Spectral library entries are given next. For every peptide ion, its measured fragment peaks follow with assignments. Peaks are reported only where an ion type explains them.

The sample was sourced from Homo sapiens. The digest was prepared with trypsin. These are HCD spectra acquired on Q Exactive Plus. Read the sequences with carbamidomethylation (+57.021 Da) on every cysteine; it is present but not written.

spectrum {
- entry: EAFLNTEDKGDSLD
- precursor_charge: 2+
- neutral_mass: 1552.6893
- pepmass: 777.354
mz|Relative|ion
102.055|737|a1
120.081|9999|imm(F)
173.092|2042|a2
173.128|2206|internal-SL-CO
183.076|1426|b2-H2O
201.087|6513|b2
201.123|1371|internal-SL
216.098|1061|internal-NT
228.134|754|internal-LN
233.165|2168|internal-FL-CO
244.129|695|internal-DK
247.129|925|y2
261.159|846|internal-FL
330.144|1496|b3-H2O
348.155|4079|b3
616.293|721|y6-H2O
634.305|1236|y6
749.334|1378|y7
878.375|850|y8
979.418|1765|y9
1076.445|1225|y10-NH3
1093.464|2340|y10
1206.545|849|y11
}
Conf.: 99%

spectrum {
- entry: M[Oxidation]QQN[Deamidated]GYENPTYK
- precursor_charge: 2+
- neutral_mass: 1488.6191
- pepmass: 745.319
mz|Relative|ion
101.071|3043|imm(Q)
129.102|5569|y1-H2O
130.086|2345|y1-NH3
136.076|9999|imm(Y)
147.113|3835|y1
212.103|1979|b2-CH4SO
259.073|1870|b2-NH3
276.101|4146|b2
310.176|2432|y2
340.162|1610|b3-CH4SO
404.159|1856|b3
508.277|5962|y4
622.319|2307|y5
751.361|1162|y6
914.427|1354|y7
971.444|2147|y8
1086.473|4396|y9
1197.506|2327|y10-NH3
1214.537|1006|y10
}
Conf.: 99%